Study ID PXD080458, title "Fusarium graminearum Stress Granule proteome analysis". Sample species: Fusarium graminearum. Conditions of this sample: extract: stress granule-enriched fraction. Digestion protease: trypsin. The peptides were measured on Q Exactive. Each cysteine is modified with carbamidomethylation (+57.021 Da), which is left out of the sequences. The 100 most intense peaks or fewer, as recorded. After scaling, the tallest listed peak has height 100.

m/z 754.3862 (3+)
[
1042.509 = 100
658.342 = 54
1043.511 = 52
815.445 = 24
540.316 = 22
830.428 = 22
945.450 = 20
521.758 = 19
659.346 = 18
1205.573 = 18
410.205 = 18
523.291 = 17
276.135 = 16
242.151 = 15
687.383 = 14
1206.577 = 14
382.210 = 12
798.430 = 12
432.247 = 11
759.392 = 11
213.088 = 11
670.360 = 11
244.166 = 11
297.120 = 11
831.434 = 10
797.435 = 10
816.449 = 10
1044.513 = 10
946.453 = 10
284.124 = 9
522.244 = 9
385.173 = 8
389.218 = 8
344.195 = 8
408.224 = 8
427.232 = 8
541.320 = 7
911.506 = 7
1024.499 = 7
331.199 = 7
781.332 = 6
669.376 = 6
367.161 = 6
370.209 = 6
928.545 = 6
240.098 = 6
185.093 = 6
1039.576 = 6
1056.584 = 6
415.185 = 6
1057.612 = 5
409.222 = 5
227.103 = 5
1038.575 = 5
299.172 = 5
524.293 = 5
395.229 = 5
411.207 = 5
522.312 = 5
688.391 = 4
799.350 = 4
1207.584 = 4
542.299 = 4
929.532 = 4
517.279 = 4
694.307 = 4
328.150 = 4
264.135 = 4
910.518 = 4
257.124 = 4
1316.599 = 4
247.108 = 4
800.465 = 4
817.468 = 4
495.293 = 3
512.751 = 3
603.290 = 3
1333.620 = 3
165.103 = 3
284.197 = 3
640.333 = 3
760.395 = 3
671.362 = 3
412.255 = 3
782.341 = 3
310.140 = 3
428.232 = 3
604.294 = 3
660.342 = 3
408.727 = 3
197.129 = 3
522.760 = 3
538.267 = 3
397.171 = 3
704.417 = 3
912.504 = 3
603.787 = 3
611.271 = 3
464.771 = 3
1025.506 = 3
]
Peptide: QQGLLFQLQYPDATPETSPK
ID confidence: near certain, 99%
Alternative assignments: none in contention
Mods: none
Theoretical neutral mass: 2260.1376 Da
Precursor error: -0.3 ppm
Observed mass: 2260.137 Da
Residues the ladder does not order: G3-L4, P15-E16, P19-K20
Peak annotations: int(SP) (185.093), int(PD) (213.088), int(PE) (227.103), b_2-NH3 (240.098), int(QL) (242.151), y_2 (244.166), b_2 (257.124), int(FQ) (276.135), int(PDA) (284.124), int(GLL) (284.197), b_3-NH3 (297.120), int(QGL) (299.172), int(TPE-H2O) (310.140), int(TPE) (328.150), y_3 (331.199), int(QLQ) (370.209), int(PDAT) (385.173), int(LFQ) (389.218), b_4-H2O (409.222), b_4-NH3 (410.205), b_4-NH3 iso1 (411.207), int(QGLL) (412.255), int(PETS) (415.185), b_4 (427.232), b_4 iso1 (428.232), y_4 (432.247), y_10-H2O(2+) (512.751), int(FQLQ) (517.279), y_10(2+) (521.758), b_5-NH3 (523.291), b_5-NH3 iso1 (524.293), b_5 (540.316), b_5 iso1 (541.320), y_11(2+) (603.290), y_11(2+) iso1 (603.787), y_11(2+) iso2 (604.294), int(PDATPE) (611.271), y_6-H2O (640.333), y_6 (658.342), y_6 iso1 (659.346), b_6-H2O (669.376), b_6-NH3 (670.360), b_6-NH3 iso1 (671.362), b_6 (687.383), b_6 iso1 (688.391), y_7 (759.392), y_7 iso1 (760.395), b_7-H2O (797.435), b_7 (815.445), b_7 iso1 (816.449), y_8 (830.428), y_8 iso1 (831.434), b_8-H2O (910.518), b_8-NH3 (911.506), b_8-NH3 iso1 (912.504), y_9 (945.450), y_9 iso1 (946.453), y_10-H2O (1024.499), y_10-H2O iso1 (1025.506), b_9-H2O (1038.575), b_9-H2O iso1 (1039.576), y_10 (1042.509), y_10 iso1 (1043.511), y_10 iso2 (1044.513), b_9 (1056.584), y_11 (1205.573), y_11 iso1 (1206.577), y_11 iso2 (1207.584), y_12-NH3 (1316.599), y_12 (1333.620)